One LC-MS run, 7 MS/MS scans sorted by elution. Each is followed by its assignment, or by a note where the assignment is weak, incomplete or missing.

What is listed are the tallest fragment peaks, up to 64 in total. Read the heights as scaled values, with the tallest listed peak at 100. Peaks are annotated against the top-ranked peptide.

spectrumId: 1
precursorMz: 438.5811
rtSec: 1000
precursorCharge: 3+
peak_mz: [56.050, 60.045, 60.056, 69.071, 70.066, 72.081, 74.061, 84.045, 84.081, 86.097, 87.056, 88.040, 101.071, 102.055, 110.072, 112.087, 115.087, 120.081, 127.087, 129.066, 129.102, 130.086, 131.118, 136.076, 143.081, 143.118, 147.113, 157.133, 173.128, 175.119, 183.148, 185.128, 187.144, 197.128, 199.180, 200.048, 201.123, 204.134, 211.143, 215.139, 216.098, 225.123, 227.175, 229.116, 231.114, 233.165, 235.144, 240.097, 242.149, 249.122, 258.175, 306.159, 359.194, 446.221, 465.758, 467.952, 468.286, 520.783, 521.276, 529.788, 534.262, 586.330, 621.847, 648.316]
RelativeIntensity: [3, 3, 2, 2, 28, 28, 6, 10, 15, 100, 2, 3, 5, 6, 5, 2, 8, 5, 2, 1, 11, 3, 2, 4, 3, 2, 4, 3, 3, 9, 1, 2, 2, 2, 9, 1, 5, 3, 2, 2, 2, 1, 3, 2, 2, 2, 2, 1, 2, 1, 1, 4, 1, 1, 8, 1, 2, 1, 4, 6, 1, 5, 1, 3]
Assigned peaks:
- 60.045: S immonium
- 84.045: E-H2O immonium
- 86.097: L/I immonium
- 101.071: Q immonium
- 102.055: E immonium
- 112.087: R-NH3 immonium
- 115.087: a2
- 143.081: b2
- 175.119: y1
- 258.175: y4 2+
- 465.758: y8 2+
- 520.783: y9-H2O 2+
- 521.276: y9-NH3 2+
- 529.788: y9 2+
- 586.330: y10 2+
- 621.847: y11 2+
First choice: AALQSQAEALRR, probability 99%
Modified residues: none; Calculated monoisotopic mass: 1312.7211 Da; Order not shown by the fragments: S5-E8, A9-R11

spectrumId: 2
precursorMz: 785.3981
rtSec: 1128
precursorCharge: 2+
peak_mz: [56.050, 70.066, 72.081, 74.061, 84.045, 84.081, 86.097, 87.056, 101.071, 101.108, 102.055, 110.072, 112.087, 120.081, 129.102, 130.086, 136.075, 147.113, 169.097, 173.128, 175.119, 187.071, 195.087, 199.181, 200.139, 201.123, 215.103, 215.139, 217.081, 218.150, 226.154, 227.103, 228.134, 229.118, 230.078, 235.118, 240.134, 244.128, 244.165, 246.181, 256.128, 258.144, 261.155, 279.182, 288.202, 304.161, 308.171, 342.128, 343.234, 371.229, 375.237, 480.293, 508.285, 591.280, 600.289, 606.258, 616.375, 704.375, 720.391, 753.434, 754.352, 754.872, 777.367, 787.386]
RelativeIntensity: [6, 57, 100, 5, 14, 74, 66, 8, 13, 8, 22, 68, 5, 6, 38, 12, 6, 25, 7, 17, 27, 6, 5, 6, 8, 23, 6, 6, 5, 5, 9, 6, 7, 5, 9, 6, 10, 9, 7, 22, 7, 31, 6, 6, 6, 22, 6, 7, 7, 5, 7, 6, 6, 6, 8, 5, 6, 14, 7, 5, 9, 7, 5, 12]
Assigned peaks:
- 70.066: P immonium
- 72.081: V immonium
- 74.061: a1
- 84.045: E-H2O immonium
- 84.081: K-NH3 immonium
- 86.097: L/I immonium
- 101.108: K immonium
- 102.055: E immonium
- 110.072: H immonium
- 129.102: y1-H2O
- 130.086: y1-NH3
- 147.113: y1
- 173.128: a2
- 201.123: b2
- 217.081: internal SE
- 229.118: internal EV
- 235.118: internal HP
- 240.134: b3-H2O
- 246.181: y2
- 258.144: b3
- 308.171: internal GIH
- 343.234: a4
- 371.229: b4
- 480.293: a5
- 508.285: b5
- 591.280: y10-H2O 2+
- 600.289: y10 2+
First choice: TVGIHPTC[+71.0371]SEEVVK, probability 90%
Modified residues: propionamide on C8; Calculated monoisotopic mass: 1568.7868 Da; Order not shown by the fragments: T1-V2, P6-V12

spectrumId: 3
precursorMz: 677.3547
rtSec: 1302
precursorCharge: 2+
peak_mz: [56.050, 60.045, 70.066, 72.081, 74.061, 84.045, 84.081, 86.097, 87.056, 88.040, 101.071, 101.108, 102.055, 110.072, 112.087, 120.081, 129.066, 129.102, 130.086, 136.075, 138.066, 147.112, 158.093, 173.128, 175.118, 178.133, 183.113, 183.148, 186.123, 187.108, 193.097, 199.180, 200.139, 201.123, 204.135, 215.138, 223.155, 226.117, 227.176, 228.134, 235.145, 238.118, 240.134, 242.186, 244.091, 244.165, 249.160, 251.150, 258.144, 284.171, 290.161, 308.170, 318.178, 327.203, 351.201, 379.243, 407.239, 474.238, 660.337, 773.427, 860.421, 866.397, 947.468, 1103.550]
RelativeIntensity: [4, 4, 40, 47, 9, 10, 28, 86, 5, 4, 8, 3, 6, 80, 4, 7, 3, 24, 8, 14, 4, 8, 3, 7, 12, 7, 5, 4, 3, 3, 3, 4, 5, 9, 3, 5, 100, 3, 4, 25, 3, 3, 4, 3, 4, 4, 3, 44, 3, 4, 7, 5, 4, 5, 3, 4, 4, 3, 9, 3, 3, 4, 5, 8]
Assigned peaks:
- 60.045: S immonium
- 72.081: V immonium
- 86.097: L/I immonium
- 87.056: N immonium
- 110.072: H immonium
- 112.087: R-NH3 immonium
- 158.093: y1-NH3
- 173.128: internal IS-CO
- 175.118: y1
- 183.113: internal IS-H2O
- 187.108: internal SV
- 201.123: internal IS
- 223.155: a2
- 240.134: internal SVA-H2O
- 251.150: b2
- 258.144: internal SVA
- 290.161: b3-H2O
- 308.170: b3
- 379.243: a4
- 407.239: b4
- 474.238: y4
- 660.337: y6
- 773.427: y7
- 947.468: y8
- 1103.550: y10
First choice: HIGVC[+71.0371]ISVANNR, probability 50% / HLGVC[+71.0371]ISVANNR, probability 50%

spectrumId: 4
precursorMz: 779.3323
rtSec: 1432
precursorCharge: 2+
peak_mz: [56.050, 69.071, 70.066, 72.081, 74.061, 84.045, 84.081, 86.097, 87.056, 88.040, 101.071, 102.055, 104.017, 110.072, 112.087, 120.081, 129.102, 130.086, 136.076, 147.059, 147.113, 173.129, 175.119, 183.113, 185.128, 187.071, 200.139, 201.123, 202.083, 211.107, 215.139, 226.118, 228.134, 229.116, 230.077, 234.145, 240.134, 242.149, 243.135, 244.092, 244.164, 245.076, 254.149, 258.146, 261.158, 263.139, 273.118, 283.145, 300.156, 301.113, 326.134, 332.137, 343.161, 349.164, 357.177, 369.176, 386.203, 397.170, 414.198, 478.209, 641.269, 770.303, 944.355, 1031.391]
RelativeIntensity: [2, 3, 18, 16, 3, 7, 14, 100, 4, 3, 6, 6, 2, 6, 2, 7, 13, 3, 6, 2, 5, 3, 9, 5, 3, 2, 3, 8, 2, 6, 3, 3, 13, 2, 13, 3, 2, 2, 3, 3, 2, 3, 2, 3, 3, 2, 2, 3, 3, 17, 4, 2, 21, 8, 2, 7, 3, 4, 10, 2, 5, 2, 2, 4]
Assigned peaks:
- 84.045: E-H2O immonium
- 86.097: L/I immonium
- 87.056: N immonium
- 88.040: D immonium
- 102.055: E immonium
- 112.087: R-NH3 immonium
- 136.076: Y immonium
- 173.129: internal LS-CO
- 175.119: y1
- 183.113: internal LS-H2O
- 185.128: internal AL
- 187.071: internal DA
- 200.139: a2
- 201.123: internal LS
- 202.083: internal ND-CO
- 211.107: b2-NH3
- 228.134: b2
- 230.077: internal ND
- 300.156: internal DAL
- 301.113: internal NDA
- 326.134: b3-NH3
- 332.137: y2-NH3
- 343.161: b3
- 349.164: y2
- 386.203: a4
- 397.170: b4-NH3
- 414.198: b4
- 478.209: y3
- 641.269: y4
- 944.355: y6
- 1031.391: y7
First choice: INDALSC[+71.0371]EYEC[+71.0371]R, probability 99%
Modified residues: propionamide on C7 and propionamide on C11; Calculated monoisotopic mass: 1556.6599 Da; Order not shown by the fragments: I1-N2, C7-E8

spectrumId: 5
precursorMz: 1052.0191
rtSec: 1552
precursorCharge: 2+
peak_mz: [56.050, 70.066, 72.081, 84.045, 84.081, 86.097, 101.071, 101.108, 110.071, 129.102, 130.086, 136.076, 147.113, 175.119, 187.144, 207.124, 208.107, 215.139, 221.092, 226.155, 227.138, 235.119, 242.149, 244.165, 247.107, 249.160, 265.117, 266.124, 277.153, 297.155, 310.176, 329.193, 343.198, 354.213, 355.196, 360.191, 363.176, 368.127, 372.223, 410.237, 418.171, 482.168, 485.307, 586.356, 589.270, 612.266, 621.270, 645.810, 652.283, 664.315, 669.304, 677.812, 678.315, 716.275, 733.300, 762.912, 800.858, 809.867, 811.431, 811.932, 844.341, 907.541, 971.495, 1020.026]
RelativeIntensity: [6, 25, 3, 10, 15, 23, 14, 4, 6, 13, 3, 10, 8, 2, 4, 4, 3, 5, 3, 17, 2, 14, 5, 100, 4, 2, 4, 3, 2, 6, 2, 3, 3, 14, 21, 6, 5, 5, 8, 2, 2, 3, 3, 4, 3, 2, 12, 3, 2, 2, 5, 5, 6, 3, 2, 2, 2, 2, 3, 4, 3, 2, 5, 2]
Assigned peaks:
- 70.066: P immonium
- 84.045: Q-NH3 immonium
- 84.081: K-NH3 immonium
- 86.097: L/I immonium
- 101.071: Q immonium
- 101.108: K immonium
- 110.071: H immonium
- 129.102: y1-H2O
- 130.086: y1-NH3
- 136.076: Y immonium
- 147.113: y1
- 187.144: internal TL-CO
- 207.124: internal PH-CO
- 215.139: internal TL
- 221.092: b2
- 226.155: y2-H2O
- 227.138: y2-NH3
- 235.119: internal PH
- 242.149: internal QL
- 244.165: y2
- 247.107: internal YT-H2O
- 249.160: internal LY-CO
- 265.117: internal YT
- 266.124: internal HQ
- 277.153: internal LY
- 297.155: internal PAQ
- 343.198: internal TLQ
- 354.213: y3-H2O
- 355.196: y3-NH3
- 363.176: internal PHQ
- 368.127: b3
- 372.223: y3
- 410.237: internal PAQL
- 418.171: b4-CH4SO
- 482.168: b4
- 485.307: y4
- 586.356: y5
- 612.266: b11-H2O 2+
- 621.270: b11 2+
- 652.283: b6-CH4SO
- 669.304: b12-NH3 2+
- 677.812: b12 2+
- 678.315: b12 2+ 13C
- 716.275: b6
- 762.912: y13 2+
- 800.858: b14-H2O 2+
- 809.867: b14 2+
- 811.431: y14 2+
- 811.932: y14 2+ 13C
- 844.341: b7
First choice: YGM[+15.9949]NPHQTPAQLYTLQPK, probability 99%
Modified residues: oxidation on M3; Calculated monoisotopic mass: 2102.0255 Da; Order not shown by the fragments: Y1-G2, T8-Q11

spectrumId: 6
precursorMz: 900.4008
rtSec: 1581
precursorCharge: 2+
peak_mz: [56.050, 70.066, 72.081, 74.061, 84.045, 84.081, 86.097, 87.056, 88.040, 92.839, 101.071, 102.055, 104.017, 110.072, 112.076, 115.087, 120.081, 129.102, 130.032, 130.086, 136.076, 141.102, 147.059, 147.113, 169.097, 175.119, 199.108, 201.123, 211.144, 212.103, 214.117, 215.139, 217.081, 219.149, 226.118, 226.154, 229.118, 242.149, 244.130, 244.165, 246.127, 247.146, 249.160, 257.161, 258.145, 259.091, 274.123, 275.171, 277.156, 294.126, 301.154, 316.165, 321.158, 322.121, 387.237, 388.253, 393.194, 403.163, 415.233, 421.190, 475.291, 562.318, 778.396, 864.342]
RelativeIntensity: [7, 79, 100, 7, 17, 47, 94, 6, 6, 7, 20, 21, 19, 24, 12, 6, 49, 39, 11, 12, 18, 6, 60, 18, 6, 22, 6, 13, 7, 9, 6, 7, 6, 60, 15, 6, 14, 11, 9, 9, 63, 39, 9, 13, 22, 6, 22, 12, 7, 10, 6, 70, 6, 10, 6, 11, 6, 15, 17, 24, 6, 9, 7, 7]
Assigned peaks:
- 72.081: V immonium
- 84.045: E-H2O immonium
- 84.081: K-NH3 immonium
- 86.097: L/I immonium
- 88.040: D immonium
- 101.071: Q immonium
- 102.055: E immonium
- 120.081: F immonium
- 129.102: y1-H2O
- 130.086: y1-NH3
- 147.113: y1
- 219.149: a2
- 247.146: b2
- 257.161: y2-H2O
- 258.145: y2-NH3
- 275.171: y2
- 388.253: y3
- 393.194: a3
- 403.163: internal C[+71.0371]VE
- 421.190: b3
- 475.291: y4
- 562.318: y5
- 778.396: y7
First choice: VFC[+71.0371]VEEEDSESSLQK, probability 99%
Modified residues: propionamide on C3; Calculated monoisotopic mass: 1798.7931 Da; Order not shown by the fragments: V1-F2, V4-D8, S9-E10

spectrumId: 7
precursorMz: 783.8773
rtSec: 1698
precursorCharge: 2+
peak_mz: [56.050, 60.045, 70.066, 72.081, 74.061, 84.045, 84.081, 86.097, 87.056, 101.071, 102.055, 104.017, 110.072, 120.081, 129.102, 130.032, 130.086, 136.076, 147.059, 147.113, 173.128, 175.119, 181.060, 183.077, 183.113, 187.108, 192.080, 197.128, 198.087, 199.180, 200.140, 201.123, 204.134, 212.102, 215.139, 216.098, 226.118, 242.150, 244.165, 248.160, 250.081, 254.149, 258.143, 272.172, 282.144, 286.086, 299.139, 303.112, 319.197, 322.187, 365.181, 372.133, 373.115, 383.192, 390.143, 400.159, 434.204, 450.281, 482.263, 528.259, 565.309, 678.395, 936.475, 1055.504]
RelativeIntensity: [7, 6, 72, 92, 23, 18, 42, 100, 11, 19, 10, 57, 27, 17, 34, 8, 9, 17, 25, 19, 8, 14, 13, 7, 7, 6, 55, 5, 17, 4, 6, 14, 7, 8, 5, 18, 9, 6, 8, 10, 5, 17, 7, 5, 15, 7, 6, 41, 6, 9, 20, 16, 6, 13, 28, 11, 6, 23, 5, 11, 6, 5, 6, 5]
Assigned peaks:
- 60.045: S immonium
- 84.045: E-H2O immonium
- 84.081: K-NH3 immonium
- 86.097: L/I immonium
- 101.071: Q immonium
- 102.055: E immonium
- 120.081: F immonium
- 129.102: y1-H2O
- 130.086: y1-NH3
- 147.059: a1
- 147.113: y1
- 286.086: b2-NH3
- 303.112: b2
- 372.133: b3-H2O
- 373.115: b3-NH3
- 390.143: b3
- 450.281: y3
- 565.309: y4
- 678.395: y5
- 936.475: y7
First choice: C[+71.0371]QSLQEELDFRK, probability 99%
Modified residues: propionamide on C1; Calculated monoisotopic mass: 1565.7508 Da; Order not shown by the fragments: C1-Q2, L4-Q5, F10-R11

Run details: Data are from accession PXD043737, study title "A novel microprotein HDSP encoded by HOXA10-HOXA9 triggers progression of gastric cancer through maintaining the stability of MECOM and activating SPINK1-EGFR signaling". The origin of the sample is Homo sapiens. Digestion protease: trypsin. Note that the data were acquired on Q Exactive HF with HCD fragmentation.